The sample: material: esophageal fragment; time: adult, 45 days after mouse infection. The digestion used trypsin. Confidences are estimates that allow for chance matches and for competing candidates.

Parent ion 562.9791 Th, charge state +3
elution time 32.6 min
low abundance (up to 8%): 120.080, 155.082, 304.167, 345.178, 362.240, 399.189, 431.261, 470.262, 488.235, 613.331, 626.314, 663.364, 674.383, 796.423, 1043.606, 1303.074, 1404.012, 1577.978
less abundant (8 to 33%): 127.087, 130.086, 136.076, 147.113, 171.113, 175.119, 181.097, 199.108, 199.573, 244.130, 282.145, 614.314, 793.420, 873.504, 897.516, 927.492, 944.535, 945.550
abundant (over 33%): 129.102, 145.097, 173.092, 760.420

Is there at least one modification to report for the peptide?
No, nothing to report.

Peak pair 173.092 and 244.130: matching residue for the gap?
The match is alanine (A): gap 71.038, residue mass 71.037.

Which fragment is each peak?
y1 = 147.113; y3 = 362.240; y6 = 663.364; y7 = 760.420; y8 = 873.504; y9 = 944.535; y10 = 1043.606; b2 = 173.092; b3 = 244.130; b4 = 345.178; y1-H2O = 129.102; y1-NH3 = 130.086; b2-H2O = 155.082; b7-H2O = 626.314; b9-H2O = 796.423; a2 = 145.097; internal VA = 171.113; internal TP-H2O = 181.097; internal TP = 199.108; internal PTAE = 399.189; internal PTTVA = 470.262; internal PTAESK = 614.314

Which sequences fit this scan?
TAATPTTVAIPTAESKK
Estimated confidence: 99%